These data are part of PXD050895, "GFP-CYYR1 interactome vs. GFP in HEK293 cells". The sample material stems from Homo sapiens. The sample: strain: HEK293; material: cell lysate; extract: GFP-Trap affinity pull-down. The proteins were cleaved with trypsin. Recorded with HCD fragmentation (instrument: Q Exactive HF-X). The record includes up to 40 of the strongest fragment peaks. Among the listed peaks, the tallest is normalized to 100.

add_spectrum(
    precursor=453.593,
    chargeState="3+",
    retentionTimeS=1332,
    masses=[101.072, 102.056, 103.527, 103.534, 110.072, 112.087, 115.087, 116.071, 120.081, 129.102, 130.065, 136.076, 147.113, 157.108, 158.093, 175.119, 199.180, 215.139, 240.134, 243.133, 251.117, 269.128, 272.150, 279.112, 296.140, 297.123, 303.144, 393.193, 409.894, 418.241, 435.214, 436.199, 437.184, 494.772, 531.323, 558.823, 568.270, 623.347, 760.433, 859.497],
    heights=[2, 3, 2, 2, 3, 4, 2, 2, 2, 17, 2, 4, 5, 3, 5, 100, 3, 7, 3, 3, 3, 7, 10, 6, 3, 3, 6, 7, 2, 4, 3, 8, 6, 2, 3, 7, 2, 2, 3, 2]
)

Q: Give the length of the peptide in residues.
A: 11 residues long.

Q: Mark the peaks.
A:
175.119 y1
418.241 y3
531.323 y4
760.433 y6
859.497 y7
494.772 y8^2
558.823 y9^2
623.347 y10^2
243.133 b2
157.108 y1-H2O
158.093 y1-NH3
215.139 a2
101.072 imm. Q
102.056 imm. E
112.087 imm. R-NH3

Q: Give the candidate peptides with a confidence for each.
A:
* LEKEVTQIKDR, very strong

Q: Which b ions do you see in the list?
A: b2.